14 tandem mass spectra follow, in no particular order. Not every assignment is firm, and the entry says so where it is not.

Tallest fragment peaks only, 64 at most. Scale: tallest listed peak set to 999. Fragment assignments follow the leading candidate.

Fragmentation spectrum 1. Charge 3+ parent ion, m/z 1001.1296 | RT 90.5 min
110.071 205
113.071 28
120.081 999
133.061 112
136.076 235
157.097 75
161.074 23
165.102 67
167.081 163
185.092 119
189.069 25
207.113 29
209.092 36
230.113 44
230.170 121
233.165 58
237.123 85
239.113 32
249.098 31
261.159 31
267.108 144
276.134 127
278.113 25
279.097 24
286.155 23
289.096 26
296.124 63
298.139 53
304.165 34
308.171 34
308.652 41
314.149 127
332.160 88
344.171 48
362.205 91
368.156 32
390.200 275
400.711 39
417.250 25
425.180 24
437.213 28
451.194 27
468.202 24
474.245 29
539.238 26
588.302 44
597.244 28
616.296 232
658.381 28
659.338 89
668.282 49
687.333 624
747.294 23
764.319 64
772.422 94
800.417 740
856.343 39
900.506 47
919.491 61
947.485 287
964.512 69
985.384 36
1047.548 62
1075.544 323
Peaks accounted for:
mz,ion
133.061,y1
296.124,y2
764.319,y6
390.200,b1
616.296,b3
687.333,b4
800.417,b5
947.485,b6
1075.544,b7
278.113,y2-H2O
279.097,y2-NH3
747.294,y6-NH3
362.205,a1
588.302,a3
659.338,a4
772.422,a5
919.491,a6
1047.548,a7
157.097,int PS-CO
161.074,int GM-CO
167.081,int PS-H2O
185.092,int PS
189.069,int GM
233.165,int LF-CO
239.113,int HE-CO
249.098,int HE-H2O
261.159,int LF
267.108,int HE
276.134,int FQ
289.096,int AC[Carbamidomethyl]G
298.139,int PEA
308.171,int GIH
314.149,int PSF-H2O
332.160,int PSF
368.156,int HET
437.213,int GIHE
468.202,int C[Carbamidomethyl]GIH
110.071,imm. H
120.081,imm. F
136.076,imm. Y
230.170,tag ion
Putative IDs:
- [TMT6plex]-C[Carbamidomethyl]PEALFQPSFLGMEAC[Carbamidomethyl]GIHETTYN: probable, 90%
Calculated monoisotopic mass: 3000.3659 Da
Protein's organism: Drosophila melanogaster

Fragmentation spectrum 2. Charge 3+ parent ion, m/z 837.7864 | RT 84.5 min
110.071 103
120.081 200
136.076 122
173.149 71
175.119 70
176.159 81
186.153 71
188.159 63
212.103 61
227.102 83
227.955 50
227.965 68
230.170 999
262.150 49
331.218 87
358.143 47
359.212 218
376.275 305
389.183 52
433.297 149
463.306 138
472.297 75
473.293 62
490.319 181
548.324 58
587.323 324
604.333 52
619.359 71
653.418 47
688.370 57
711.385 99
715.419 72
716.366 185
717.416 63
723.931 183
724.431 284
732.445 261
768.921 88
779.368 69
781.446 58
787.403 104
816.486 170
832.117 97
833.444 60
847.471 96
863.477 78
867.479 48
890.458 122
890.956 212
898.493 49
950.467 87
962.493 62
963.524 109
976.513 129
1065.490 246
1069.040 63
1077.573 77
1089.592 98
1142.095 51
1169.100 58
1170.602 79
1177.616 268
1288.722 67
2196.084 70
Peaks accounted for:
mz,ion
376.275,y1
433.297,y2
548.324,y3
711.385,y4
867.479,y6
619.359,y10^2
604.333,b3
717.416,b4
816.486,b5
653.418,b4-CH4SO
832.117,prec-NH3^3
136.076,imm. Y
230.170,tag ion
Putative IDs:
- [TMT6plex]-NM[Oxidation]IIVPEMTGSIIGVYN[Deamidated]GK[TMT6plex]: probable, 90%
Calculated monoisotopic mass: 2510.3530 Da
Protein's organism: Drosophila melanogaster

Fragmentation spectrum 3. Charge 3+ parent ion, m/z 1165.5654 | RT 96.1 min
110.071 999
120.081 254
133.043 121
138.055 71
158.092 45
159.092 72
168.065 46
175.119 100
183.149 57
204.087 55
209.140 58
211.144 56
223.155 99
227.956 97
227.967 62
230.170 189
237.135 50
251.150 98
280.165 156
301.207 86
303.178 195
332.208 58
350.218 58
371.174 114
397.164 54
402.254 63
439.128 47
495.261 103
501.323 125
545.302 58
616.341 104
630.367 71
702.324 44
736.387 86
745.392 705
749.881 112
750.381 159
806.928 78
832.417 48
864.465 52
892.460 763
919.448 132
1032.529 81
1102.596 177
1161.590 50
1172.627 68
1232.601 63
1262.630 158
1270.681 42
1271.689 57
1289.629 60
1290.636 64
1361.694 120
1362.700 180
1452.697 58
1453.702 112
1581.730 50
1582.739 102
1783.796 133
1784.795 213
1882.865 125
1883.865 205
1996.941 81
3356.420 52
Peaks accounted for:
mz,ion
175.119,y1
303.178,y3
545.302,y5
616.341,y6
832.417,y8
919.448,y9
1032.529,y10
1582.739,y14
1784.795,y16
1883.865,y17
1996.941,y18
301.207,b1
402.254,b2
501.323,b3
630.367,b4
745.392,b5
892.460,b6
1102.596,b8
1262.630,b9
1361.694,b10
749.881,b11^2
158.092,y1-NH3
864.465,a6
183.149,int PL-CO
209.140,int VH-CO
211.144,int PL
223.155,int HL-CO
237.135,int VH
251.150,int HL
350.218,int VHL
371.174,int PLC[Carbamidomethyl]
397.164,int C[Carbamidomethyl]VH
110.071,imm. H
120.081,imm. F
133.043,imm. C(cam)
230.170,tag ion
750.381,b11^2 isotope
1362.700,b10 isotope
Putative IDs:
- [TMT6plex]-ATVEDFPLC[Carbamidomethyl]VHLVSDEYEQ[Deamidated]LSSEALEAGR: outside chance, 30%
- [TMT6plex]-ATVEDFPLC[Carbamidomethyl]VHLVSDEYEQLSSEALEAGR isolated at M+1: outside chance, 15%

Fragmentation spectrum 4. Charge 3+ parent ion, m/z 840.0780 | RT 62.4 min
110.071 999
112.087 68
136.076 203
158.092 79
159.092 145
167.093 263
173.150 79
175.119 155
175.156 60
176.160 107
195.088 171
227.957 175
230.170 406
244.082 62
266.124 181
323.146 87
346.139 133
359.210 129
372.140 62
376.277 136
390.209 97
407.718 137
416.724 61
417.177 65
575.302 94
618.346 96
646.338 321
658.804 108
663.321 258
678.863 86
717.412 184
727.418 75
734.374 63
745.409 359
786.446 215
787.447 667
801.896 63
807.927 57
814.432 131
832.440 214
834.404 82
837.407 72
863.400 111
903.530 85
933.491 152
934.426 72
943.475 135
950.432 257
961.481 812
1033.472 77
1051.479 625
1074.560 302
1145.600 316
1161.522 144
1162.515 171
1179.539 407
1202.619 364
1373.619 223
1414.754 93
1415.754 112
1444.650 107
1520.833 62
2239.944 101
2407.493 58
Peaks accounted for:
mz,ion
175.119,y1
390.209,y4
663.321,y6
863.400,y8
950.432,y9
1051.479,y10
1179.539,y11
658.804,y12^2
1373.619,y13
1444.650,y14
575.302,b3
646.338,b4
745.409,b5
832.440,b6
961.481,b7
1074.560,b8
1145.600,b9
1202.619,b10
734.374,b12^2
158.092,y1-NH3
1033.472,y10-H2O
1161.522,y11-H2O
1162.515,y11-NH3
814.432,b6-H2O
943.475,b7-H2O
618.346,a4
717.412,a5
933.491,a7
834.404,prec-NH3^3
167.093,int GH-CO
195.088,int GH
266.124,int HQ
323.146,int GHQ
110.071,imm. H
112.087,imm. R-NH3
136.076,imm. Y
159.092,imm. W
230.170,tag ion
Putative IDs:
- [TMT6plex]-Q[Ammonia-loss]AYAVSELAGHQTSAESWGTGR: favoured, 70%

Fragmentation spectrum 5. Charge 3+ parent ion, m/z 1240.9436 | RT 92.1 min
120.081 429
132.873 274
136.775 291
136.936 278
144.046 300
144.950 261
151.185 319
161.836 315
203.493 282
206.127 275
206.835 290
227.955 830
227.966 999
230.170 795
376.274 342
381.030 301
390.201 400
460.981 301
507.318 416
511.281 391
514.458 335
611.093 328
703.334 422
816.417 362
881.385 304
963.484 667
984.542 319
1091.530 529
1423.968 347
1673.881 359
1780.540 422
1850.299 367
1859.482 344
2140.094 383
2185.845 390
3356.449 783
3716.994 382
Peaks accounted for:
mz,ion
376.274,y1
507.318,y2
984.542,y6
390.201,b1
703.334,b4
816.417,b5
963.484,b6
1091.530,b7
120.081,imm. F
230.170,tag ion
Putative IDs:
- [TMT6plex]-C[Carbamidomethyl]PESLFQPSFLGMESC[Carbamidomethyl]GIHETVYNSIMK[TMT6plex] isolated at M+1: probable, 90%
Calculated monoisotopic mass: 3718.7909 Da

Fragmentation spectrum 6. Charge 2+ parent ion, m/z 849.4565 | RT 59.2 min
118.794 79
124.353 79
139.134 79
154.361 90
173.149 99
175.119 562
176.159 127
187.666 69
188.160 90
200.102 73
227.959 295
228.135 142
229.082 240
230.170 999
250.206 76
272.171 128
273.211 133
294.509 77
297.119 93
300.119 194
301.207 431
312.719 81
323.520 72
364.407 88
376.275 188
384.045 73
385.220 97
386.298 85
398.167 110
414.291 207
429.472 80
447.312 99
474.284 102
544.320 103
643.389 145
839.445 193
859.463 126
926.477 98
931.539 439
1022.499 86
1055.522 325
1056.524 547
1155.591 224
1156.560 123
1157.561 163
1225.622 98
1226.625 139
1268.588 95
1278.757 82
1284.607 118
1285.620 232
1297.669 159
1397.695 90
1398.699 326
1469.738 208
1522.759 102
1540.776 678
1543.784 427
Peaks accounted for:
mz,ion
175.119,y1
544.320,y5
643.389,y6
859.463,y8
1156.560,y11
1284.607,y12
1397.695,y13
301.207,b1
414.291,b2
839.445,b6
926.477,b7
1055.522,b8
1225.622,b10
385.220,y3-NH3
273.211,a1
386.298,a2
297.119,int QN[Ammonia-loss]A
230.170,tag ion
1157.561,y11 isotope
1226.625,b10 isotope
Putative IDs:
- [TMT6plex]-ALQN[Ammonia-loss]AESEVAALNR: favoured, 70%

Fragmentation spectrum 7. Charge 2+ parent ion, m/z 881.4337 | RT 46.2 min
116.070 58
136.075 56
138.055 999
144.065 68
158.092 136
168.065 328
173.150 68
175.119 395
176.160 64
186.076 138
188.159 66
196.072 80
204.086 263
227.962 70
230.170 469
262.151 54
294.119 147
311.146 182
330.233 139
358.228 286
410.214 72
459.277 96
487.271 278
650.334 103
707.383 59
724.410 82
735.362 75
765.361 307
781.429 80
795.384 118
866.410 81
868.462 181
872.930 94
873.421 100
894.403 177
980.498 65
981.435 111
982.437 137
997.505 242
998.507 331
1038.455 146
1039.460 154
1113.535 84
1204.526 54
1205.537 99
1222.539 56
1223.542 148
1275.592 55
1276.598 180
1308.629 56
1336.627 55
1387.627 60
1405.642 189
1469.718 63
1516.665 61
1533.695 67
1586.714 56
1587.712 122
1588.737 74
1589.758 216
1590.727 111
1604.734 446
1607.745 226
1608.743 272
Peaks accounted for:
mz,ion
175.119,y1
724.410,y6
781.429,y7
868.462,y8
997.505,y9
1275.592,y11
358.228,b1
487.271,b2
650.334,b3
765.361,b4
894.403,b5
981.435,b6
1038.455,b7
1222.539,b9
158.092,y1-NH3
311.146,y2-NH3
410.214,y3-NH3
707.383,y6-NH3
1204.526,b9-H2O
330.233,a1
459.277,a2
866.410,a5
136.075,imm. Y
230.170,tag ion
982.437,b6 isotope
1039.460,b7 isotope
Putative IDs:
- [TMT6plex]-QEYDESGPSIVH[Oxidation]R: favoured, 75%

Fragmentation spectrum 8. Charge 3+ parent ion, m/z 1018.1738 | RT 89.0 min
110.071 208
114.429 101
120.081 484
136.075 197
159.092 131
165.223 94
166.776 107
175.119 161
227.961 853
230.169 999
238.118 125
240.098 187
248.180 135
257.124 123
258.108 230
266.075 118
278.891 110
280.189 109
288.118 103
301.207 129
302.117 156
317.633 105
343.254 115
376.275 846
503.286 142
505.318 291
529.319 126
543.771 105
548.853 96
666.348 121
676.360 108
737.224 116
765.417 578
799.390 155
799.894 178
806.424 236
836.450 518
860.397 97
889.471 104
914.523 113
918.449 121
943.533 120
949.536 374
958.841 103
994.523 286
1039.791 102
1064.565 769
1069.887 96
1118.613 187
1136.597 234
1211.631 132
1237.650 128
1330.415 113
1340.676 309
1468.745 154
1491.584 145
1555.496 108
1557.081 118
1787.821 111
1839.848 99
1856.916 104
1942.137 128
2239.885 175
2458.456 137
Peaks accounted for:
mz,ion
376.275,y1
505.318,y2
994.523,y7
1136.597,y9
1237.650,y10
343.254,b1
503.286,b2
666.348,b3
765.417,b4
836.450,b5
949.536,b6
1064.565,b7
1211.631,b8
1340.676,b9
1468.745,b10
240.098,int EQ-H2O
258.108,int EQ
120.081,imm. F
136.075,imm. Y
230.169,tag ion
Putative IDs:
- [TMT6plex]-LC[Carbamidomethyl]YVALDFEQEM[Oxidation]ATAASSS[Formyl]SLEK[TMT6plex]: outside chance, 25%
- [TMT6plex]-LC[Carbamidomethyl]YVALDFEQEM[Oxidation]ATAASSSS[Formyl]LEK[TMT6plex]: outside chance, 25%
- [TMT6plex]-LC[Carbamidomethyl]YVALDFEQEM[Oxidation]ATAASS[Formyl]SSLEK[TMT6plex]: outside chance, 25%
- [TMT6plex]-LC[Carbamidomethyl]YVALDFEQEM[Oxidation]ATAAS[Formyl]SSSLEK[TMT6plex]: outside chance, 10%

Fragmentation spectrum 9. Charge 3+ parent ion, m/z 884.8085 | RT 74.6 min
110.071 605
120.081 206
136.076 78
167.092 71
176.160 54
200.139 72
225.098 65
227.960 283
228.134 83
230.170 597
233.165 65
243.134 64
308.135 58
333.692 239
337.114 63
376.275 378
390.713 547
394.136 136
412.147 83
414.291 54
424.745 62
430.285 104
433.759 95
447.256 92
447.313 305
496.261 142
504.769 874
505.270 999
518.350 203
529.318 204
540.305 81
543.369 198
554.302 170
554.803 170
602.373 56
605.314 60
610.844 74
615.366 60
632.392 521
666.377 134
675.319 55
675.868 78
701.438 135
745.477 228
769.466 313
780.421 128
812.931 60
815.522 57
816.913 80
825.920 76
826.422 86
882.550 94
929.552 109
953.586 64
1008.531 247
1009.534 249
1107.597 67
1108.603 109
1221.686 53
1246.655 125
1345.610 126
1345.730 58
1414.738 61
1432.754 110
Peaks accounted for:
mz,ion
376.275,y1
447.313,y2
518.350,y3
632.392,y4
745.477,y5
1246.655,y9
529.318,b3
666.377,b4
333.692,b4^2
780.421,b5
390.713,b5^2
447.256,b6^2
1008.531,b7
504.769,b7^2
1107.597,b8
554.302,b8^2
610.844,b9^2
816.913,b13^2
430.285,y2-NH3
615.366,y4-NH3
200.139,int NI-CO
228.134,int NI
243.134,int LE
412.147,int GN[Ammonia-loss]EQ
110.071,imm. H
120.081,imm. F
230.170,tag ion
505.270,b7^2 isotope
554.803,b8^2 isotope
1009.534,b7 isotope
Putative IDs:
- [TMT6plex]-LGEHNIDVLEGN[Ammonia-loss]EQFINAAK[TMT6plex]: favoured, 65%

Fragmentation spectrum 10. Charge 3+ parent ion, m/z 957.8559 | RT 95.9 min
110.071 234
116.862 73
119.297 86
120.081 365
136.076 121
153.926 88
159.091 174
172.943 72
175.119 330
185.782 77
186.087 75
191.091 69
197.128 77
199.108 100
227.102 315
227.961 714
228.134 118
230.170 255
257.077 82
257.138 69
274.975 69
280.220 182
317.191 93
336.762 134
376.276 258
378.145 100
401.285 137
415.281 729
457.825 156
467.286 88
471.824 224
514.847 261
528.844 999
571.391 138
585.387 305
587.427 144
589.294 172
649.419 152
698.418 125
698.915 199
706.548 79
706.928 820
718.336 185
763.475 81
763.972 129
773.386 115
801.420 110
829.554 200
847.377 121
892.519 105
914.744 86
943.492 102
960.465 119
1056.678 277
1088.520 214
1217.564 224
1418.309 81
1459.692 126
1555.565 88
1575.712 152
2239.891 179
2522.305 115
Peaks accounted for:
mz,ion
175.119,y1
317.191,y3
589.294,y5
718.336,y6
847.377,y7
960.465,y8
1088.520,y9
1217.564,y10
1459.692,y12
587.427,b1
829.554,b3
415.281,b3^2
471.824,b4^2
1056.678,b5
528.844,b5^2
585.387,b6^2
649.419,b7^2
706.928,b8^2
763.475,b9^2
892.519,b11^2
698.418,b8-NH3^2
228.134,int LN
230.170,tag ion
698.915,b8-NH3^2 isotope
763.972,b9^2 isotope
Putative IDs:
- [TMT6plex]-K[TMT6plex]LELNIQDLEEQLEEE[Methyl]EAAR: uncertain, 45%
- [TMT6plex]-K[TMT6plex]LELNIQDLEEQLEEEE[Methyl]AAR: uncertain, 45%

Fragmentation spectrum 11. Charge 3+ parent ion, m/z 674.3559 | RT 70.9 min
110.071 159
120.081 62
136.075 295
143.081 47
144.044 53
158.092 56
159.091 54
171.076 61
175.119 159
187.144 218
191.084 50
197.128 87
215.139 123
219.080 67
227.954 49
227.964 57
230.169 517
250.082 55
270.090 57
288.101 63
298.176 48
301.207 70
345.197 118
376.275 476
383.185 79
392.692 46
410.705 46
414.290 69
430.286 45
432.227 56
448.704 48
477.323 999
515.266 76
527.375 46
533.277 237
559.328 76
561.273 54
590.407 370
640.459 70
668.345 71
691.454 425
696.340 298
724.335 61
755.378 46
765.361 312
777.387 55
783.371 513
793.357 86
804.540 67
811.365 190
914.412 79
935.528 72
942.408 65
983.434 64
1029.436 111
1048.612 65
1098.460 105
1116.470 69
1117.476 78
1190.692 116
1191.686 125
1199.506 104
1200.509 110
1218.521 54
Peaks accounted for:
mz,ion
376.275,y1
477.323,y2
590.407,y3
691.454,y4
804.540,y5
345.197,b1
432.227,b2
533.277,b3
696.340,b4
783.371,b5
914.412,b6
1029.436,b7
1116.470,b8
515.266,b3-H2O
765.361,b5-H2O
1098.460,b8-H2O
1199.506,b9-H2O
755.378,a5
668.345,prec-H2O^3
187.144,int TL-CO
191.084,int SM-CO
197.128,int TL-H2O
215.139,int TL
219.080,int SM
136.075,imm. Y
230.169,tag ion
1117.476,b8 isotope
1200.509,b9-H2O isotope
Putative IDs:
- [TMT6plex]-DSTYSMS[Formyl]STLTLTK[TMT6plex]: uncertain, 40%
- [TMT6plex]-DSTYSMSS[Formyl]TLTLTK[TMT6plex]: outside chance, 35%
- [TMT6plex]-DSTYS[Formyl]MSSTLTLTK[TMT6plex]: outside chance, 10%

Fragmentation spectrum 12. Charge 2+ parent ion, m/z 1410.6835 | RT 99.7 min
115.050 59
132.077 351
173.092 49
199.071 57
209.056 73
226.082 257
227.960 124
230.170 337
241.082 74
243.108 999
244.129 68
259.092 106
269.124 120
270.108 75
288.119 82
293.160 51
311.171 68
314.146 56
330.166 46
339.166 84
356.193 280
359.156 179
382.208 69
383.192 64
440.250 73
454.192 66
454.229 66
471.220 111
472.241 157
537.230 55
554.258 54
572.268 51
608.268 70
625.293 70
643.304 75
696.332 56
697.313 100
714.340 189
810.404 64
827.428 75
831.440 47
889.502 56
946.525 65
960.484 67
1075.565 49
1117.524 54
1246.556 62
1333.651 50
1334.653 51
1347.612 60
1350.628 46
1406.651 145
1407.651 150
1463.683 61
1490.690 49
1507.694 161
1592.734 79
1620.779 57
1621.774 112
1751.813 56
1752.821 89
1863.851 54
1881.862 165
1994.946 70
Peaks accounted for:
mz,ion
1406.651,y11
1507.694,y12
1620.779,y13
1751.813,y14
243.108,b2
356.193,b3
471.220,b4
572.268,b5
643.304,b6
714.340,b7
827.428,b8
1863.851,y15-NH3
226.082,b2-NH3
339.166,b3-NH3
454.192,b4-NH3
554.258,b5-H2O
625.293,b6-H2O
696.332,b7-H2O
697.313,b7-NH3
810.404,b8-NH3
173.092,int TA
241.082,int EE-H2O
244.129,int TAA
259.092,int EE
270.108,int DTA-H2O
288.119,int DTA
330.166,int IDT
359.156,int DTAA
230.170,tag ion
1407.651,y11 isotope
1752.821,y14 isotope
Putative IDs:
- NQIDTAALIEMLTGK[TMT6plex]GEEEEEEAA: probable, 90%
Calculated monoisotopic mass: 2819.3585 Da

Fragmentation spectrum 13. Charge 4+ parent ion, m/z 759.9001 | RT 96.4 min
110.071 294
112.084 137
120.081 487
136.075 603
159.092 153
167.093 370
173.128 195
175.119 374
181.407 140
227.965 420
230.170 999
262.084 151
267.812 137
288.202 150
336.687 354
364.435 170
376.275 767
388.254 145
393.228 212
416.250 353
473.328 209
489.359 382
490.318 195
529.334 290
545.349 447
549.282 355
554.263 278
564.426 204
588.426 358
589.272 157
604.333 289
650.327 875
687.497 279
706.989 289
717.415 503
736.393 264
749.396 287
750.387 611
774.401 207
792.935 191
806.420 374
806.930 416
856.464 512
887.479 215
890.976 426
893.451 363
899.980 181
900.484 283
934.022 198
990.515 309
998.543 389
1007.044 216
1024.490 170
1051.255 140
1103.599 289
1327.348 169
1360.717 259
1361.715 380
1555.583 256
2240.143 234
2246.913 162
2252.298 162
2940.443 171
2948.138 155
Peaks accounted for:
mz,ion
175.119,y1
288.202,y2
549.282,y4
650.327,y5
749.396,y6
806.420,y7
893.451,y8
1024.490,y9
545.349,b3
750.387,b11^2
806.930,b12^2
856.464,b13^2
899.980,b14^2
1007.044,b16^2
554.263,y10-H2O^2
890.976,b14-H2O^2
110.071,imm. H
136.075,imm. Y
230.170,tag ion
900.484,b14^2 isotope
Putative IDs:
- [TMT6plex]-LTTPTYGDLNH[Carbamidomethyl]LVSLTMSGVTTC[Carbamidomethyl]LR: favoured, 70%

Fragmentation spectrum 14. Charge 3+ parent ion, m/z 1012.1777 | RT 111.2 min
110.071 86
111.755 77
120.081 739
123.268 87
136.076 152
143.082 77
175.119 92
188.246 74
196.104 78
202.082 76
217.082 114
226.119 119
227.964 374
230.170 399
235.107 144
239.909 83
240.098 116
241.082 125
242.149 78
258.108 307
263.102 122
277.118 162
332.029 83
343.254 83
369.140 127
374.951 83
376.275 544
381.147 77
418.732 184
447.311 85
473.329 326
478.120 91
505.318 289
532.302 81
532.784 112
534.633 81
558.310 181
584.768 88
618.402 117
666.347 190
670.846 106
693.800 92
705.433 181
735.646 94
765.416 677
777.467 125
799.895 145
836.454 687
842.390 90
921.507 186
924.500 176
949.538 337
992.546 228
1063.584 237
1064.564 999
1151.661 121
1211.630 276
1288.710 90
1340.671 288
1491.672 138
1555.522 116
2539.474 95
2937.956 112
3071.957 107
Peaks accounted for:
mz,ion
376.275,y1
505.318,y2
618.402,y3
705.433,y4
921.507,y6
992.546,y7
1063.584,y8
343.254,b1
666.347,b3
765.416,b4
836.454,b5
949.538,b6
1064.564,b7
1211.630,b8
1340.671,b9
143.082,int AA
217.082,int S[Formyl]T
235.107,int DF-CO
240.098,int EQ-H2O
258.108,int EQ
263.102,int DF
277.118,int FE
120.081,imm. F
136.076,imm. Y
230.170,tag ion
Putative IDs:
- [TMT6plex]-LC[Carbamidomethyl]YVALDFEQEMATAAAS[Formyl]TSLEK[TMT6plex]: uncertain, 50%
- [TMT6plex]-LC[Carbamidomethyl]YVALDFEQEMATAAAST[Formyl]SLEK[TMT6plex]: uncertain, 40%

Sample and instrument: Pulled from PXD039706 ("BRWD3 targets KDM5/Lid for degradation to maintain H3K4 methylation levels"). The sample originates from Drosophila melanogaster. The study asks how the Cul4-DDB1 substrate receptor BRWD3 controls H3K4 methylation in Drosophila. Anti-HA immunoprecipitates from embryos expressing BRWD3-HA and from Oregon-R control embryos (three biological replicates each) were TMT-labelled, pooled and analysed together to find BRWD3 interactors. Experimental condition: material: embryos; time: 18-24 h after egg laying; extract: anti-HA immunoprecipitation; mixed conditions: BRWD3-HA IP and Oregon-R control IP, 3 replicates each. The digestion used trypsin. Tandem mass spectra were obtained on Orbitrap Fusion by means of HCD fragmentation.